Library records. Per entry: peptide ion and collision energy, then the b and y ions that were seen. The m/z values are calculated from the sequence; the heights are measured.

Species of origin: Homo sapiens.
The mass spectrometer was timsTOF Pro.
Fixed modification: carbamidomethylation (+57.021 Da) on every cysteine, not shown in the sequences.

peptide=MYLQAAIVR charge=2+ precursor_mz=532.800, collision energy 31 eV
<peaks>
- 274.19 <26> (y2)
- 295.11 <19> (b2)
- 387.27 <4> (y3)
- 408.20 <32> (b3)
- 458.31 <20> (y4)
- 529.35 <32> (y5)
- 536.25 <16> (b4)
- 657.40 <100> (y6)
- 770.49 <67> (y7)
- 933.55 <25> (y8)
</peaks>

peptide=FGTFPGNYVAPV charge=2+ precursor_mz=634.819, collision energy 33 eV
<peaks>
- 286.18 <53> (y3)
- 453.21 <100> (b4)
- 721.33 <26> (b7)
- 816.43 <32> (y8)
- 884.39 <35> (b8)
- 983.46 <47> (b9)
- 1054.50 <43> (b10)
</peaks>

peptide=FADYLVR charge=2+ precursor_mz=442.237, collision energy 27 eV
<peaks>
- 274.19 <29> (y2)
- 334.14 <20> (b3)
- 387.27 <20> (y3)
- 550.33 <79> (y4)
- 665.36 <100> (y5)
- 736.40 <50> (y6)
</peaks>

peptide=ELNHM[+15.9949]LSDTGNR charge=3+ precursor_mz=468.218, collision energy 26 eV
<peaks>
- 346.18 <7> (y3)
- 447.23 <45> (y4)
- 494.24 <32> (b4)
- 523.74 <23> (y9²⁺)
- 562.26 <100> (y5)
- 580.76 <27> (y10²⁺)
- 641.27 <15> (b5)
- 649.29 <32> (y6)
- 762.37 <25> (y7)
- 909.41 <16> (y8)
</peaks>

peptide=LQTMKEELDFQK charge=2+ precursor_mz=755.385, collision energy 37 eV
<peaks>
- 242.15 <40> (b2)
- 275.17 <35> (y2)
- 343.20 <66> (b3)
- 422.24 <26> (y3)
- 474.24 <39> (b4)
- 537.27 <100> (y4)
- 602.33 <12> (b5)
- 650.35 <52> (y5)
- 731.38 <31> (b6)
- 779.39 <34> (y6)
- 860.42 <53> (b7)
- 908.44 <77> (y7)
- 973.50 <23> (b8)
- 1036.53 <71> (y8)
- 1088.53 <51> (b9)
- 1167.57 <42> (y9)
- 1235.60 <28> (b10)
- 1268.62 <49> (y10)
- 1363.66 <9> (b11)
- 1396.68 <13> (y11)
</peaks>

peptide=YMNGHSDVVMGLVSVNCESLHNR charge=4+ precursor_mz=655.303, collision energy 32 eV
<peaks>
- 426.22 <73> (y3)
- 539.30 <22> (y4)
- 567.74 <86> (b10²⁺)
- 608.28 <95> (y10²⁺)
- 626.34 <70> (y5)
- 742.87 <64> (y13²⁺)
- 755.38 <92> (y6)
- 904.36 <75> (b8)
- 915.41 <87> (y7)
- 1029.45 <100> (y8)
- 1215.55 <51> (y10)
</peaks>